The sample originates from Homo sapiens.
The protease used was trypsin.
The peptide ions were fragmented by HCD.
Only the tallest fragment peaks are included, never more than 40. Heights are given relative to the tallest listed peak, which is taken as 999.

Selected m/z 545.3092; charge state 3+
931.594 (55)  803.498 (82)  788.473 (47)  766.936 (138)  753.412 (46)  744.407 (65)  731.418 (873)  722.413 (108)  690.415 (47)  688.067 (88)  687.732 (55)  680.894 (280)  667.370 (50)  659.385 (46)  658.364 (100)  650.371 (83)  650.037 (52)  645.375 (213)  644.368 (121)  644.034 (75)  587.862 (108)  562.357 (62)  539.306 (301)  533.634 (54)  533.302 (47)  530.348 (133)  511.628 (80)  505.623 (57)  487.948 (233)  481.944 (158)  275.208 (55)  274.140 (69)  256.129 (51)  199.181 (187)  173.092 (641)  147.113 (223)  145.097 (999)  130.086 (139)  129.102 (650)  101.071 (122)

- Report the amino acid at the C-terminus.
  Lysine (K)

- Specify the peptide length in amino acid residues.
  15 amino acid residues.

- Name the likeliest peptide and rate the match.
  TATADDKKLQSSLKK (firm, 99%)

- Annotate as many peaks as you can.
  * 145.10 = a2
* 731.42 = y13(2+)
* 129.10 = y1-18
* 173.09 = b2
* 539.31 = p-18(3+)
* 680.89 = y12(2+)
* 487.95 = y13(3+)
* 147.11 = y1
* 645.38 = y11(2+)
* 130.09 = y1-17
* 766.94 = y14(2+)
* 530.35 = y9(2+)
* 101.07 = immonium Q
* 722.41 = y13-18(2+)
* 587.86 = y10(2+)
* 803.50 = y7
* 511.63 = y14(3+)
* 274.14 = b3
* 744.41 = b14(2+)
* 562.36 = y5
* 931.59 = y8
* 275.21 = y2
* 256.13 = b3-18
* 690.42 = y6